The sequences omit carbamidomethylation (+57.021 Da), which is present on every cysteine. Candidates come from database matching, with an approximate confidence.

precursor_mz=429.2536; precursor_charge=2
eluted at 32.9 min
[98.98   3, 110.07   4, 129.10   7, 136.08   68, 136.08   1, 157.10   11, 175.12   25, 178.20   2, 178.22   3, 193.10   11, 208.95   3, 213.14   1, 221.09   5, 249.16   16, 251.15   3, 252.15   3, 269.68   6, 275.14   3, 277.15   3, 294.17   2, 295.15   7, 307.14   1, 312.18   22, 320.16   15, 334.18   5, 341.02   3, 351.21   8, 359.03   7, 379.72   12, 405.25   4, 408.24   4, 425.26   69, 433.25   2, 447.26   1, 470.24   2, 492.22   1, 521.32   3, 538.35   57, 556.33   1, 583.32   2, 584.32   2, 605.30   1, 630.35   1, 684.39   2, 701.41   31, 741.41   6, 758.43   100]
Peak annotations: 110.07 Imm-H | 129.10 a2 | 136.08 Imm-Y | 157.10 b2 | 175.12 y1 | 193.10 int GY-CO | 221.09 int GY | 249.16 int YI-CO | 251.15 int LH | 269.68 y4 2+ | 277.15 int YI | 294.17 y2-H2O | 295.15 y2-NH3 | 312.18 y2 | 320.16 b3 | 334.18 int GYI | 351.21 y5 2+ | 379.72 y6 2+ | 405.25 a4 | 408.24 y3-NH3 | 425.26 y3 | 433.25 b4 | 447.26 int GYIL | 521.32 y4-NH3 | 538.35 y4 | 684.39 y5-NH3 | 701.41 y5 | 741.41 y6-NH3 | 758.43 y6
Top hit: VGYILHR [confident]
Mods: none
Formula: C40H64N12O9
Precursor error: +0.8 ppm
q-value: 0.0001
Measured neutral mass: 856.493 Da
Order taken from the database: none

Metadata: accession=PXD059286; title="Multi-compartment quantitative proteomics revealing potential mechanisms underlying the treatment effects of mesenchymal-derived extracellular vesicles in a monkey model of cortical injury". The biological source of the sample is Macaca mulatta. Sample details: material: depleted plasma; health: cortical injury of primary motor cortex; time: 14 days after injury (before second infusion). The protease used was trypsin. For these measurements the instrument was Orbitrap Fusion Lumos and fragmentation was done by HCD.